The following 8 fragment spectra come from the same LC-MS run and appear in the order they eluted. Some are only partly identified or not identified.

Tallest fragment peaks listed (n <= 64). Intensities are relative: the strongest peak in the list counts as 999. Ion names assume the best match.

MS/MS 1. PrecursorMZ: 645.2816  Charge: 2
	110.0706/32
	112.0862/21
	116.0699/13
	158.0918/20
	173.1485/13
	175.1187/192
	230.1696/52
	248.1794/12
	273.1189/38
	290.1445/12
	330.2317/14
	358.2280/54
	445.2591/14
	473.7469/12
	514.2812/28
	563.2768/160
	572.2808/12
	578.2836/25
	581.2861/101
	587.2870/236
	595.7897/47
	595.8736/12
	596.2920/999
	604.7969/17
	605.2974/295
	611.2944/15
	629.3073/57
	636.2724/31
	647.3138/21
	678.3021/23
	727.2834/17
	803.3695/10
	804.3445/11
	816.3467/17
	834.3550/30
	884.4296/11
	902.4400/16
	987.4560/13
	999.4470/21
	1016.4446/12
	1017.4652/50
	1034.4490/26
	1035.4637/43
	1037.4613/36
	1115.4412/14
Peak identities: 112.0862 (Imm-R-17), 158.0918 (y1-17), 175.1187 (y1), 230.1696 (whole tag), 273.1189 (y2-17), 290.1445 (y2), 330.2317 (a1), 358.2280 (b1), 445.2591 (b2), 514.2812 (b3-98), 563.2768 (y5), 596.2920 (precursor-98^2), 629.3073 (b4-98), 636.2724 (precursor-18^2), 678.3021 (y6), 727.2834 (b4), 803.3695 (b6-98), 834.3550 (y8-98), 902.4400 (b7-98), 1017.4652 (b8-98), 1115.4412 (b8)
ID: [+229.1629]-QSS[+79.9663]DSSVDR
Conf.: good

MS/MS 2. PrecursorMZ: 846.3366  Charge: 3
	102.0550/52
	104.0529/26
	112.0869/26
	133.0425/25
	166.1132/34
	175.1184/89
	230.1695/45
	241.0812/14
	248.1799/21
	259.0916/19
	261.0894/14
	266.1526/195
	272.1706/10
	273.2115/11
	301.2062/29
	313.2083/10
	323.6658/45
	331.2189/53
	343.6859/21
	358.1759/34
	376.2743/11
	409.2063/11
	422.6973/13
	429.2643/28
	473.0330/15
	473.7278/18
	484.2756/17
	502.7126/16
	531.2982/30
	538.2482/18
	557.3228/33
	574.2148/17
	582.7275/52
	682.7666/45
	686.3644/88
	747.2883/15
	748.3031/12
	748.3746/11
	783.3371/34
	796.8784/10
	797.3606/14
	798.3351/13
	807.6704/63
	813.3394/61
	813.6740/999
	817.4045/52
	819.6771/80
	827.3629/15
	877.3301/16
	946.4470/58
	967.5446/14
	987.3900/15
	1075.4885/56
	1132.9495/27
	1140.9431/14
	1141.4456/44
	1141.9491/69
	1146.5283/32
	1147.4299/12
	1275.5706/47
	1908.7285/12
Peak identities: 102.0550 (Imm-E), 104.0529 (Imm-M), 112.0869 (Imm-R-17), 133.0425 (Imm-C(cam)), 166.1132 (y2^2), 175.1184 (y1), 230.1695 (whole tag), 241.0812 (internal-EE-18), 259.0916 (internal-EE), 261.0894 (internal-EM), 266.1526 (y4^2), 273.2115 (a1), 301.2062 (b1), 313.2083 (y2-18), 323.6658 (y5^2), 331.2189 (y2), 358.1759 (y6-98^2), 422.6973 (y7-98^2), 429.2643 (b2), 502.7126 (y8-98^2), 531.2982 (y4), 557.3228 (b3), 582.7275 (y9-98^2), 682.7666 (y11-98^2), 686.3644 (b4), 747.2883 (y12-98^2), 813.6740 (precursor-98^3), 817.4045 (b5), 877.3301 (y14-98^2), 946.4470 (b6), 1075.4885 (b7), 1132.9495 (b17-98^2), 1146.5283 (b8), 1275.5706 (b9), 1908.7285 (b14-98)
ID: [+229.1629]-AQQEMEEAEC[+57.0215]C[+57.0215]ES[+79.9663]DAERR
Conf.: firm

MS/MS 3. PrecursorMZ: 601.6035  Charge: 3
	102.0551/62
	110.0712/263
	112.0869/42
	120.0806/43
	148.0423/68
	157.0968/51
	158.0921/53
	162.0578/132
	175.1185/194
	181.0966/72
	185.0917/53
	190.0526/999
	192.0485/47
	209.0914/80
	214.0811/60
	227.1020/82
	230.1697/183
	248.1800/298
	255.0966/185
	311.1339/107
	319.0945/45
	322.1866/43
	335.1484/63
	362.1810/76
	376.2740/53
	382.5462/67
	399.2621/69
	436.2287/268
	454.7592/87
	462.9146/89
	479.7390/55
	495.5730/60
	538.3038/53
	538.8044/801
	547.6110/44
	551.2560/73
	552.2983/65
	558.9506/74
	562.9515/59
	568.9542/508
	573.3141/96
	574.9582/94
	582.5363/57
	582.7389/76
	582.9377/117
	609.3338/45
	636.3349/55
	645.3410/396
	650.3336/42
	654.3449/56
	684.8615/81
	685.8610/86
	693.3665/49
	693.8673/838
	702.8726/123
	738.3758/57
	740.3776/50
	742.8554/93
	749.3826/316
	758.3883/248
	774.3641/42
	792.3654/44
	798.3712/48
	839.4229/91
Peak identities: 102.0551 (Imm-E), 112.0869 (Imm-R-17), 120.0806 (Imm-F), 157.0968 (internal-PS-28), 158.0921 (y1-17), 162.0578 (a1), 175.1185 (y1), 185.0917 (internal-PS), 190.0526 (b1), 209.0914 (internal-EP-18), 227.1020 (internal-EP), 230.1697 (whole tag), 255.0966 (b2-64), 319.0945 (b2), 322.1866 (y2), 436.2287 (y3), 454.7592 (y5^2), 495.5730 (y11^3), 538.8044 (y7^2), 551.2560 (y4), 573.3141 (y8-98^2), 645.3410 (y10-98^2), 693.8673 (y11-98^2), 742.8554 (y11^2), 758.3883 (y12-98^2), 798.3712 (y12-18^2)
ID: [+42.0106]-M[+15.9949]EPSGS[+79.9663]PAK[+229.1629]DNFR
Conf.: good

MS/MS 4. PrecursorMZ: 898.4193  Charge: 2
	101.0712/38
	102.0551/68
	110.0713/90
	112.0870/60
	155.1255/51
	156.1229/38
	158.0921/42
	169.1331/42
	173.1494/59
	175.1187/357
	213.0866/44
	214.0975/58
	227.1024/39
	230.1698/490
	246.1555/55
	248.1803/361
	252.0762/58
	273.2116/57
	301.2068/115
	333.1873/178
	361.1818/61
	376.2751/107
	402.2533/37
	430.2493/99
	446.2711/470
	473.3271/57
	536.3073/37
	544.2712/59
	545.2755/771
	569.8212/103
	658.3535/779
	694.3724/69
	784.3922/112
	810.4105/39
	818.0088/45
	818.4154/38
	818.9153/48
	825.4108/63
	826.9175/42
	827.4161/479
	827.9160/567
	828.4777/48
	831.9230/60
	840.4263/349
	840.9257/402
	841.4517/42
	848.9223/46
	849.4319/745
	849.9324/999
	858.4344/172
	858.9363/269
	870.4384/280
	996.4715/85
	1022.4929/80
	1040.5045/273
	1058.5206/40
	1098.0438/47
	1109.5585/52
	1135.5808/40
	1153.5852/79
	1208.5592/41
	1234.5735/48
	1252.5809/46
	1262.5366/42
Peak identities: 102.0551 (Imm-E), 112.0870 (Imm-R-17), 158.0921 (y1-17), 175.1187 (y1), 213.0866 (internal-PD), 230.1698 (whole tag), 246.1555 (y2), 273.2116 (a1), 301.2068 (b1), 333.1873 (y3), 402.2533 (a2), 430.2493 (b2), 446.2711 (y4), 544.2712 (y5-17), 545.2755 (b3), 658.3535 (b4), 849.4319 (precursor-98^2), 849.9324 (precursor-98^2 M+1), 870.4384 (b6), 1040.5045 (b8-98), 1153.5852 (y11-98), 1252.5809 (b10-98)
ID: [+229.1629]-AEDLPDTS[+79.9663]PDISAR
Conf.: good
Not ruled out: [+229.1629]-AEDLPDT[+79.9663]SPDISAR - speculative

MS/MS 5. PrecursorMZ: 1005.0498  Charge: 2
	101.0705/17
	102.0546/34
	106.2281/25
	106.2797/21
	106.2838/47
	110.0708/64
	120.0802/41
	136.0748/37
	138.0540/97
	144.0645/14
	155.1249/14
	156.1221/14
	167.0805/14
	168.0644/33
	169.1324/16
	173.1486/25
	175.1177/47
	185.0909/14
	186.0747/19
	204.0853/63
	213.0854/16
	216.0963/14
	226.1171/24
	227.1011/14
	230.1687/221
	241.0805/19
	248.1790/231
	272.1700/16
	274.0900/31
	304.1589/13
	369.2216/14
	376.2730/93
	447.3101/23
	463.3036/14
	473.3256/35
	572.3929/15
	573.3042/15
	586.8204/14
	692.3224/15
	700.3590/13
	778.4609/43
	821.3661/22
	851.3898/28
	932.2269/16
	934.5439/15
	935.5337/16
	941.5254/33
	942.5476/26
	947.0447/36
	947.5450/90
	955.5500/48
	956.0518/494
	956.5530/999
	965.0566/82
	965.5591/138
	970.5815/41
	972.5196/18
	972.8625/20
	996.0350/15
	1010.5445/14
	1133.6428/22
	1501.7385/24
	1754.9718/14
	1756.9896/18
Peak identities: 120.0802 (Imm-F), 136.0748 (Imm-Y), 230.1687 (whole tag), 376.2730 (y1), 447.3101 (y2), 778.4609 (y5), 941.5254 (y6), 956.0518 (precursor-98^2), 956.5530 (precursor-98^2 M+1), 970.5815 (b7-98), 996.0350 (precursor-18^2), 1010.5445 (y7-98), 1133.6428 (b8-98)
ID: [+229.1629]-STLTRLS[+79.9663]YPSFAK[+229.1629]
Conf.: fair
Not ruled out: [+229.1629]-S[+79.9663]TLTRLSYPSFAK[+229.1629] - speculative

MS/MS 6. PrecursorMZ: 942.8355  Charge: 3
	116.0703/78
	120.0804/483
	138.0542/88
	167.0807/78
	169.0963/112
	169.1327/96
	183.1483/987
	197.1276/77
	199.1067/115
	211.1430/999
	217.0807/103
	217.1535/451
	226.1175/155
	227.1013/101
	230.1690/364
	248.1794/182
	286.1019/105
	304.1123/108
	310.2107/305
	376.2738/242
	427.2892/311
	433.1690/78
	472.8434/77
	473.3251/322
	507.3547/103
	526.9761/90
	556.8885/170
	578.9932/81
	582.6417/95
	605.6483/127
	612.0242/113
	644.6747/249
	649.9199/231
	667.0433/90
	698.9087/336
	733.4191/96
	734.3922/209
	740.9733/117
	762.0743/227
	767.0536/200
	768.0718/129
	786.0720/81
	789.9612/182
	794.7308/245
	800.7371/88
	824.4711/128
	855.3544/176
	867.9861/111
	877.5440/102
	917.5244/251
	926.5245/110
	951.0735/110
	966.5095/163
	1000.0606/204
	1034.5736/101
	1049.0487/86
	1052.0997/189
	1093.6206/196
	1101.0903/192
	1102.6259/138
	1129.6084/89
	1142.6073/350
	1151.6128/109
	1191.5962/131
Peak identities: 120.0804 (Imm-F), 217.1535 (y2), 230.1690 (whole tag), 286.1019 (internal-SDT-18), 304.1123 (internal-SDT), 310.2107 (internal-PIV), 427.2892 (y4), 472.8434 (b2^2), 507.3547 (b3-98^2), 556.8885 (b4-98^2), 649.9199 (b6-98^2), 698.9087 (b6^2), 733.4191 (b7-98^2), 789.9612 (b8-98^2), 926.5245 (b11-98^2), 966.5095 (b11-18^2), 1000.0606 (b12-98^2), 1049.0487 (b12^2), 1101.0903 (b14-98^2), 1151.6128 (b15-98^2), 1191.5962 (b15-18^2)
ID: [+229.1629]-K[+229.1629]K[+229.1629]S[+79.9663]VADS[+79.9663]ISSVFSDTPIVV
Conf.: firm

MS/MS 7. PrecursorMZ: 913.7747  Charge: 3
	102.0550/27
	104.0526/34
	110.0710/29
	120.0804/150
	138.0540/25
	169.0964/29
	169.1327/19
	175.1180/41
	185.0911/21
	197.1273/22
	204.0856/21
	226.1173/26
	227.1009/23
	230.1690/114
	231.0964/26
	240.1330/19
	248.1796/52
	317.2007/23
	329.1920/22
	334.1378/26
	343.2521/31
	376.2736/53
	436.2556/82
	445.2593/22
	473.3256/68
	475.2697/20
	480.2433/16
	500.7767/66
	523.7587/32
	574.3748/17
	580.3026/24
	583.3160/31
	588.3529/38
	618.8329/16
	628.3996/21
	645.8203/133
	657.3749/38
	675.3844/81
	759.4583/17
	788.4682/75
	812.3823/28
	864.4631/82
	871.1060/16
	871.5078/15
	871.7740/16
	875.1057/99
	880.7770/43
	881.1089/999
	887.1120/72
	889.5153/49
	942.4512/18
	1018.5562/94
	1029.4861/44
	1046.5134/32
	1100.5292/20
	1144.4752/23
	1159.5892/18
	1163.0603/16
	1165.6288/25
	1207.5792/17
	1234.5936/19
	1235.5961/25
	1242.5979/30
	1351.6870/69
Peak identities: 102.0550 (Imm-E), 104.0526 (Imm-M), 120.0804 (Imm-F), 175.1180 (y1), 230.1690 (whole tag), 231.0964 (internal-TE), 317.2007 (b1), 329.1920 (y6-98^2), 334.1378 (internal-FAD), 475.2697 (b3), 480.2433 (y9-98^2), 523.7587 (y10-98^2), 580.3026 (y11-98^2), 588.3529 (b4), 645.8203 (y12-98^2), 657.3749 (b5-18), 675.3844 (b5), 788.4682 (b6), 812.3823 (y15-98^2), 871.5078 (b7-18), 881.1089 (precursor-98^3), 889.5153 (b7), 1018.5562 (b8), 1046.5134 (y10-98), 1159.5892 (y11-98), 1163.0603 (y22-98^2), 1165.6288 (b9), 1351.6870 (b11)
ID: [+229.1629]-SGTLSITEFADMLSGNMSGIRS[+79.9663]R
Conf.: fair
Not ruled out: [+229.1629]-SGTLSITEFADMLSGNMS[+79.9663]GIRSR - speculative

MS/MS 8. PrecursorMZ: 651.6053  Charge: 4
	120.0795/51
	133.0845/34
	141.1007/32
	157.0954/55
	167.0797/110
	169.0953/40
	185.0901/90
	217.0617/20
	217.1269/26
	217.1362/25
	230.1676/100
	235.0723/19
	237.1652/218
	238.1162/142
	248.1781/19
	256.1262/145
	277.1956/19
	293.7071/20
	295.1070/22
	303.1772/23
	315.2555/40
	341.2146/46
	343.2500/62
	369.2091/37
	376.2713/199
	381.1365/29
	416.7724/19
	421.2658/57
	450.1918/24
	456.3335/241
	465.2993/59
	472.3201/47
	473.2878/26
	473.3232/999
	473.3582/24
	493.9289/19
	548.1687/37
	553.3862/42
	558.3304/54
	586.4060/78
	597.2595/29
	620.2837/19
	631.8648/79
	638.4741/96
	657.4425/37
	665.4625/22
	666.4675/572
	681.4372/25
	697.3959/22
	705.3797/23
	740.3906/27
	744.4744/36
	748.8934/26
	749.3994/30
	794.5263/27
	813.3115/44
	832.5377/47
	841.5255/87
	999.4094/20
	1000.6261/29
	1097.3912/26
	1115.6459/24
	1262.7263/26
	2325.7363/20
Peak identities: 120.0795 (Imm-F), 141.1007 (internal-PA-28), 157.0954 (internal-SP-28), 167.0797 (internal-SP-18), 169.0953 (internal-PA), 185.0901 (internal-SP), 217.0617 (internal-M[+15.9949]S-18), 230.1676 (whole tag), 235.0723 (internal-M[+15.9949]S), 237.1652 (y2^2), 238.1162 (internal-SPA-18), 256.1262 (internal-SPA), 293.7071 (y3^2), 295.1070 (internal-FM[+15.9949]), 315.2555 (a1), 343.2500 (b1), 369.2091 (internal-PSAL), 376.2713 (y1), 421.2658 (y6^2), 456.3335 (b2), 473.3232 (y2), 548.1687 (internal-PS[+79.9663]PAD), 553.3862 (b3), 586.4060 (y3), 638.4741 (a4), 657.4425 (y4), 666.4675 (b4), 744.4744 (y5), 832.5377 (b6-98), 841.5255 (y6), 1000.6261 (b8-98), 1115.6459 (b9-98), 1262.7263 (b10-98)
ID: [+229.1629]-ILPLPS[+79.9663]PADFM[+15.9949]SPAPSALPK[+229.1629]
Conf.: firm

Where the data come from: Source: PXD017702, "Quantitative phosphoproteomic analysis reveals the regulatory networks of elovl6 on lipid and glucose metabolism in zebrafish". The specimen is from Danio rerio. Proteolysis: trypsin. Acquired on Q Exactive Plus with HCD.